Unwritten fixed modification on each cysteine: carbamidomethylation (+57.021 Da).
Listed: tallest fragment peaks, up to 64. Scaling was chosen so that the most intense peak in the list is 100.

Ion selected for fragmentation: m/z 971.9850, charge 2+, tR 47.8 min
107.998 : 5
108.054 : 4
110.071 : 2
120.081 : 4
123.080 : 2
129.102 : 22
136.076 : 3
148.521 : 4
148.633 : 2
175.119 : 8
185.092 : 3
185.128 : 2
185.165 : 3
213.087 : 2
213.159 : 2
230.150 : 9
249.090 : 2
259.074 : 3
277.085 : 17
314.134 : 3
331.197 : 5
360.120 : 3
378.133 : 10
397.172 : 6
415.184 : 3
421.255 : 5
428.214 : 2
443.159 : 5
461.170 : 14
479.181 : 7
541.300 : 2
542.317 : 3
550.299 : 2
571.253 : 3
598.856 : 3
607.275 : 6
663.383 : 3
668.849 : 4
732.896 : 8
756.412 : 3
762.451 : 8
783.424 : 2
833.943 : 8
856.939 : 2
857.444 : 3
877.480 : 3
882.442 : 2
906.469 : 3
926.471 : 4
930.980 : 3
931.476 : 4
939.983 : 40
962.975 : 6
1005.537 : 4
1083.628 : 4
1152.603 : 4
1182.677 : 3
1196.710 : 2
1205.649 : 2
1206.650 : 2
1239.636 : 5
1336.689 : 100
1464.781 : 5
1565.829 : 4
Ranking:
#1 M[+15.9949]ETTKPSFQDVLEFVR - 99%
PTMs: oxidation on M1
Theoretical neutral mass: 1941.9506 Da
Error: +2.5 ppm
Share of listed intensity explained: 74%
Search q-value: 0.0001
Observed mass: 1941.955 Da
Residues whose order the peaks leave open: M1-E2, F14-V15
Annotation:
- 1336.69: y(11)
- 939.98: p-CH4SO++
- 277.09: b(2)
- 461.17: b(4)-H2O
- 378.13: b(3)
- 230.15: int. TK
- 175.12: y(1)
- 762.45: y(6)
- 833.94: y(14)++
- 732.90: y(12)++
- 479.18: b(4)
- 607.28: b(5)
- 962.98: p-H2O++
- 1239.64: y(10)
- 1464.78: y(12)
- 331.20: int. TTK
- 421.26: y(3)
- 1005.54: y(8)
- 120.08: imm. F
- 1152.60: y(9)
- 1565.83: y(13)
- 668.85: y(11)++
- 185.17: int. VL-CO
- 185.09: int. PS
- 415.18: b(4)-CH4SO
- 360.12: b(3)-H2O
- 259.07: b(2)-H2O
- 877.48: y(7)
- 663.38: y(5)
- 314.13: b(3)-CH4SO
- 249.09: a(2)
- 213.09: b(2)-CH4SO
- 783.42: y(13)++
- 550.30: y(4)
- 213.16: int. VL

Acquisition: The proteins were cleaved with trypsin. The mass spectrometer used was Orbitrap Exploris 480, with HCD as the fragmentation method.